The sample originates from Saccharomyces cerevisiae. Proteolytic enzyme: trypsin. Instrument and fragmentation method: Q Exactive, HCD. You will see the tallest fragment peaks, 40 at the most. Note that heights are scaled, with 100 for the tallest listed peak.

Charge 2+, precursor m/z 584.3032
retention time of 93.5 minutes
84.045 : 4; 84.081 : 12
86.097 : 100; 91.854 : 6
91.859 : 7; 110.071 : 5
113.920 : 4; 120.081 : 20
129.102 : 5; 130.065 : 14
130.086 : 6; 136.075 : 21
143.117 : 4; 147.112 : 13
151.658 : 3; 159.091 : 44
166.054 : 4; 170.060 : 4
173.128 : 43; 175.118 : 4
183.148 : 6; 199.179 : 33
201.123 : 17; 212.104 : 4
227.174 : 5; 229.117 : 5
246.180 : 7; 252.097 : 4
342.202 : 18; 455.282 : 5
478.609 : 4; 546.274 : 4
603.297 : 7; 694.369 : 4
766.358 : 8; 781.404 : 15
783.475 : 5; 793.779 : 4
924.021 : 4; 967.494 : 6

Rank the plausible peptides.
1) SLWSFVSDVK (prob. 98%)

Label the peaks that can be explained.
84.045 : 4 ?; 84.081 : 12 imm(K-NH3)
86.097 : 100 imm(L/I); 91.854 : 6 ?
91.859 : 7 ?; 110.071 : 5 ?
113.920 : 4 ?; 120.081 : 20 imm(F)
129.102 : 5 y1-H2O; 130.065 : 14 ?
130.086 : 6 y1-NH3; 136.075 : 21 ?
143.117 : 4 ?; 147.112 : 13 y1
151.658 : 3 ?; 159.091 : 44 imm(W)
166.054 : 4 ?; 170.060 : 4 ?
173.128 : 43 a2; 175.118 : 4 ?
183.148 : 6 ?; 199.179 : 33 ?
201.123 : 17 b2; 212.104 : 4 ?
227.174 : 5 ?; 229.117 : 5 ?
246.180 : 7 y2; 252.097 : 4 ?
342.202 : 18 ?; 455.282 : 5 ?
478.609 : 4 ?; 546.274 : 4 ?
603.297 : 7 b5-H2O; 694.369 : 4 y6
766.358 : 8 ?; 781.404 : 15 y7
783.475 : 5 ?; 793.779 : 4 ?
924.021 : 4 ?; 967.494 : 6 y8

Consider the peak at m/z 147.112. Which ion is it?
m/z: 147.112 | Ion: y1 | Description: the last residue (K), charge 1+

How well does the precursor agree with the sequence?
Calc. m/z 584.3059, error -4.6 ppm.

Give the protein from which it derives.
Topoisomerase I damage affected protein 11 (TDA11, P38854), residues 378 to 387.